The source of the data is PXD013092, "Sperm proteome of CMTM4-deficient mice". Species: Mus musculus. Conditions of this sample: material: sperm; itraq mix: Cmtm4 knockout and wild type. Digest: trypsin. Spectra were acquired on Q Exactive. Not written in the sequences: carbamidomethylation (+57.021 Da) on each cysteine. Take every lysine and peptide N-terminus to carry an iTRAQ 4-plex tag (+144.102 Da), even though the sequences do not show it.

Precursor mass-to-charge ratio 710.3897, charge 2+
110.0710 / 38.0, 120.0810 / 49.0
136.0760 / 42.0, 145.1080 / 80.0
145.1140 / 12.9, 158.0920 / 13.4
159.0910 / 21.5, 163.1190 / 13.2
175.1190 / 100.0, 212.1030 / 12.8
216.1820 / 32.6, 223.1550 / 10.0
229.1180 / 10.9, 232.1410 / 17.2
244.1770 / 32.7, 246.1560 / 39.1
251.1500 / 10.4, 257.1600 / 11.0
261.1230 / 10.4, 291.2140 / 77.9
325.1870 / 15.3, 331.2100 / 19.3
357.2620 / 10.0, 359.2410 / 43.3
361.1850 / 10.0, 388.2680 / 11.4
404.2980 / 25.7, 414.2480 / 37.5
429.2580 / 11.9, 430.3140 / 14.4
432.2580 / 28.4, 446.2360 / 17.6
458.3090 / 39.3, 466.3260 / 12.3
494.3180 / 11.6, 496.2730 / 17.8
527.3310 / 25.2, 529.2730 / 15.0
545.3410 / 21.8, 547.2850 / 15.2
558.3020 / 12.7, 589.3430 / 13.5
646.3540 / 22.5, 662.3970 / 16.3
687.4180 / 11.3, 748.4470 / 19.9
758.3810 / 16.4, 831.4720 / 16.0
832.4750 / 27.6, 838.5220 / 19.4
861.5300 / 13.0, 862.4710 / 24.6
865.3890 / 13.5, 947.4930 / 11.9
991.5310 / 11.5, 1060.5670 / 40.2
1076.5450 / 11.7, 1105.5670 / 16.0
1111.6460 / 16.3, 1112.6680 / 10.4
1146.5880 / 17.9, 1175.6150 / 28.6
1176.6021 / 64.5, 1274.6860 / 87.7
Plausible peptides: {"VANEAEFILNR": "confident"}
PTMs: only the fixed ones
Theoretical neutral mass: 1418.7640 Da
Precursor mass error: +0.6 ppm
Share of listed intensity explained: 30%
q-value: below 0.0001
Source protein: Neurobeachin (Nbea, Q9EPN1)
Position in protein: 1971-1981
Measured neutral mass: 1418.765 Da
Order not fixed by the main ion series: A5-E6, F7-N10
Ion assignments:
y1: 175.12
y5: 662.40
y7: 862.47
y8: 991.53
y9: 1105.57
y10: 1176.60
b1: 244.18
b3: 429.26
b4: 558.30
b6: 758.38
y1-17: 158.09
a1: 216.18
imm F: 120.08
cleaved tag: 145.11